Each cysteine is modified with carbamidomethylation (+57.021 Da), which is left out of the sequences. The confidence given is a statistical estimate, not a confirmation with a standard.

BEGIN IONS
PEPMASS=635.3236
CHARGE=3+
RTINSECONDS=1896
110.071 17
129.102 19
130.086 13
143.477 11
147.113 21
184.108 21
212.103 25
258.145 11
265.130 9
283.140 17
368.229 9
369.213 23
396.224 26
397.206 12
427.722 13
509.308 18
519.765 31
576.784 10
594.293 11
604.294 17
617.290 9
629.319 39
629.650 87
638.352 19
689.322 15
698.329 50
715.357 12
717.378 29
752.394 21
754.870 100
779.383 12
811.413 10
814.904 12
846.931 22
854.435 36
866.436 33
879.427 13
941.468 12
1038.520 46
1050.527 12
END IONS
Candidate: QT[Dehydrated]AIIENNPSHLEQAEK
Conf.: fairly high
Other candidates: none found
Modified residues: dehydration on T2
Explained intensity: 94%
Bonds covered: 15 of 16
From protein: Chromosome condensation protein dpy-27 (dpy-27, P48996)
Location: 935-951
Species: Caenorhabditis elegans
Stretches of unproven order: Q1-T2
Labelled peaks:
- immonium H, 110.071
- y1-H2O, 129.102
- y1-NH3, 130.086
- y1, 147.113
- a2, 184.108
- b2, 212.103
- y2-H2O, 258.145
- b3-H2O, 265.130
- b3, 283.140
- a4, 368.229
- b4, 396.224
- y7^2, 427.722
- b5, 509.308
- y9^2, 519.765
- y10^2, 576.784
- b11^2, 594.293
- y5, 604.294
- prec-H2O^3, 629.319
- prec-NH3^3, 629.650
- b6, 638.352
- y12-H2O^2, 689.322
- y12^2, 698.329
- b13^2, 715.357
- y6, 717.378
- b7, 752.394
- y13^2, 754.870
- b14^2, 779.383
- y14^2, 811.413
- b15^2, 814.904
- y15^2, 846.931
- y7, 854.435
- b8, 866.436
- b16^2, 879.427
- y8, 941.468
- y9, 1038.520
- b10, 1050.527

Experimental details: The sample was prepared from Caenorhabditis elegans. Protein cleavage by trypsin. Instrument of acquisition: Orbitrap Ascend.